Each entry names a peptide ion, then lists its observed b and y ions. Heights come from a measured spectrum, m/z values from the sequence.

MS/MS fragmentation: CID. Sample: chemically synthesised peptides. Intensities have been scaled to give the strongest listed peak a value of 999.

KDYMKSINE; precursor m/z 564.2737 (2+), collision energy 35
244.1292 (120) <b2> | 262.1034 (260) <y2> | 361.1811 (7) <y6++> | 375.1874 (46) <y3> | 377.1836 (9) <b6++> |
407.1925 (111) <b3> | 433.7257 (55) <b7++> | 462.2195 (103) <y4> | 490.7471 (194) <b8++> | 538.2330 (311) <b4> |
590.3144 (205) <y5> | 666.3279 (335) <b5> | 721.3549 (220) <y6> | 753.3600 (34) <b6> | 866.4440 (307) <b7> |
884.4182 (543) <y7> | 980.4870 (129) <b8> | 999.4452 (999) <y8>

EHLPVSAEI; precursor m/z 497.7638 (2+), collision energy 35
239.1264 (4) <b4++> | 261.1445 (169) <y2> | 267.1088 (28) <b2> | 332.1767 (74) <b6++> | 332.1816 (74) <y3> |
367.6952 (159) <b7++> | 380.1928 (108) <b3> | 419.2137 (218) <y4> | 432.2165 (999) <b8++> | 477.2456 (19) <b4> |
518.2820 (6) <y5> | 576.3140 (350) <b5> | 615.3348 (56) <y6> | 663.3461 (138) <b6> | 728.4189 (18) <y7> |
734.3832 (534) <b7> | 863.4258 (979) <b8> | 865.4778 (269) <y8>

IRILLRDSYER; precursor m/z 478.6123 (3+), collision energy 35
175.1190 (319) <y1> | 192.1419 (10) <b3++> | 248.6839 (5) <b4++> | 270.1924 (117) <b2> | 277.6321 (7) <y4++> |
304.1616 (80) <y2> | 305.2260 (8) <b5++> | 335.1456 (4) <y5++> | 383.2765 (249) <b3> | 413.1961 (32) <y6++> |
440.7900 (999) <b7++> | 467.2249 (285) <y3> | 469.7382 (156) <y7++> | 484.3060 (95) <b8++> | 496.3606 (257) <b4> |
526.2802 (204) <y8++> | 554.2569 (475) <y4> | 565.8376 (242) <b9++> | 582.8222 (766) <y9++> | 609.4446 (195) <b5> |
630.3589 (966) <b10++> | 660.8727 (1) <y10++> | 669.2839 (309) <y5> | 765.5458 (16) <b6> | 825.3849 (1) <y6> |
880.5727 (3) <b7> | 938.4690 (1) <y7> | 967.6047 (2) <b8> | 1130.6681 (3) <b9>

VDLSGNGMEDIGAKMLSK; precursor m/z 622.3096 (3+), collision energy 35
215.1026 (75) <b2> | 234.1448 (7) <y2> | 328.1867 (51) <b3> | 339.2044 (8) <y6++> | 347.2289 (9) <y3> |
367.7151 (12) <y7++> | 415.2187 (41) <b4> | 424.2571 (74) <y8++> | 472.2402 (8) <b5> | 478.2694 (10) <y4> |
481.7706 (10) <y9++> | 546.2919 (31) <y10++> | 586.2831 (26) <b6> | 606.3643 (26) <y5> | 611.8121 (9) <y11++> |
640.3229 (59) <y12++> | 643.3046 (11) <b7> | 677.4014 (14) <y6> | 694.3297 (11) <b14++> | 697.3444 (78) <y13++> |
725.8550 (598) <y14++> | 734.4229 (18) <y7> | 759.8500 (16) <b15++> | 769.3711 (835) <y15++> | 774.3451 (10) <b8> |
825.9131 (999) <y16++> | 847.5070 (14) <y8> | 883.4266 (260) <y17++> | 903.3876 (4) <b9> | 962.5339 (6) <y9> |
1018.4146 (20) <b10> | 1091.5765 (3) <y10> | 1279.6384 (1) <y12>